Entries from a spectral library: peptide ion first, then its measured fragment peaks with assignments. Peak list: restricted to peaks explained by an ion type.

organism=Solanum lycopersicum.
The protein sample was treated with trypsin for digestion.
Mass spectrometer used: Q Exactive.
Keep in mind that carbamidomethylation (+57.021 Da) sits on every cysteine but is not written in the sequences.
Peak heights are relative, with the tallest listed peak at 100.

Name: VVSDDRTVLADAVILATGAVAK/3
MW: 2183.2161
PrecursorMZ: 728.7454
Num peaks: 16
129.102 10 y1-H2O
147.113 10 y1
171.149 69 a2
199.144 51 b2
218.150 15 y2
230.115 12 internal-ATG
445.277 14 y5
546.327 39 y6
586.298 21 b11++
617.361 76 y7
621.817 18 b12++
730.444 100 y8
843.529 53 y9
1056.566 14 b10
1171.604 59 b11
1242.633 78 b12
Confidence: 99%

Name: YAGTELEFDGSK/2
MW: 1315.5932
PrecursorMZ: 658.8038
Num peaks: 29
120.081 7 Imm-F
129.102 9 y1-H2O
130.086 2 y1-NH3
131.081 2 internal-GT-CO
136.076 100 Imm-Y
147.113 8 y1
159.077 4 internal-GT
207.113 60 a2
215.139 2 internal-EL-CO
234.145 2 y2
235.108 27 b2
243.134 3 internal-EL
270.109 4 internal-GTE-H2O
288.120 5 internal-GTE
291.165 17 y3
292.130 6 b3
406.194 14 y4
532.748 4 y10-H2O++
553.262 19 y5
664.288 2 y6-H2O
682.305 16 y6
795.388 18 y7
906.429 5 y8-H2O
924.423 11 y8
1025.488 6 y9
1064.496 6 y10-H2O
1082.497 30 y10
1135.529 2 y11-H2O
1153.545 13 y11
Confidence: 99%

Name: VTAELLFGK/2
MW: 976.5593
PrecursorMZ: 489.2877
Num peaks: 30
120.081 25 Imm-F
129.102 26 y1-H2O
130.086 10 y1-NH3
145.097 25 internal-TA-CO
147.113 20 y1
155.081 7 internal-TA-H2O
173.093 27 internal-TA
173.129 100 a2
183.113 43 b2-H2O
186.124 10 y2-H2O
199.182 7 internal-LL-CO
201.087 33 internal-AE
201.123 40 b2
204.134 56 y2
215.139 10 internal-EL-CO
227.175 10 internal-LL
243.134 16 internal-EL
254.150 13 b3-H2O
302.135 24 internal-TAE
314.171 61 internal-AEL
351.203 98 y3
356.218 8 internal-ELL
415.219 22 internal-TAEL
427.256 17 internal-AELL
464.287 42 y4
577.372 29 y5
688.405 4 y6-H2O
706.414 33 y6
777.452 61 y7
878.498 40 y8
Confidence: 99%

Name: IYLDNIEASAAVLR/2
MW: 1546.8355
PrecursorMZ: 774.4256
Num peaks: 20
136.076 36 Imm-Y
175.119 15 y1
229.118 6 internal-LD
249.160 62 a2
277.155 46 b2
343.161 20 internal-LDN
392.184 7 internal-YLD
456.247 6 internal-LDNI
458.308 7 y4
529.347 7 y5
602.279 12 b5-NH3
616.380 22 y6
619.311 8 b5
687.417 36 y7
798.446 6 y8-H2O
816.457 100 y8
929.544 26 y9
1043.583 31 y10
1158.609 52 y11
1271.695 45 y12
Confidence: 99%

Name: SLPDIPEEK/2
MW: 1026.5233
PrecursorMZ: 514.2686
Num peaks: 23
129.102 28 y1-H2O
130.086 16 y1-NH3
147.113 19 y1
173.129 100 a2
185.093 10 internal-PD-CO
199.108 4 internal-PE-CO
201.123 16 b2
211.145 4 internal-LP
213.087 53 internal-PD
227.104 13 internal-PE
229.118 4 internal-DI
258.144 25 y2-H2O
276.155 25 y2
326.171 15 internal-LPD
356.146 19 internal-PEE
405.198 4 y3
414.213 24 y7++
484.242 4 y4-H2O
502.251 91 y4
552.269 4 internal-PDIPE
615.333 29 y5
730.364 21 y6
827.413 22 y7
Confidence: 99%

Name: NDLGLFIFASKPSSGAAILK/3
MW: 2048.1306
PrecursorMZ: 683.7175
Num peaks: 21
120.081 78 Imm-F
129.103 51 y1-H2O
147.113 11 y1
202.083 30 a2
216.135 12 internal-SK
230.077 77 b2
233.165 21 internal-LF-CO
260.197 21 y2
261.160 22 internal-LF
318.182 33 internal-GLF
343.162 34 b3
400.184 9 b4
431.264 11 internal-LGLF
471.223 9 internal-PSSGAA
638.868 29 y13++
768.943 11 y15++
843.493 100 y9
854.000 32 y17++
1058.624 12 y11
1129.664 23 y12
1276.726 33 y13
Confidence: 99%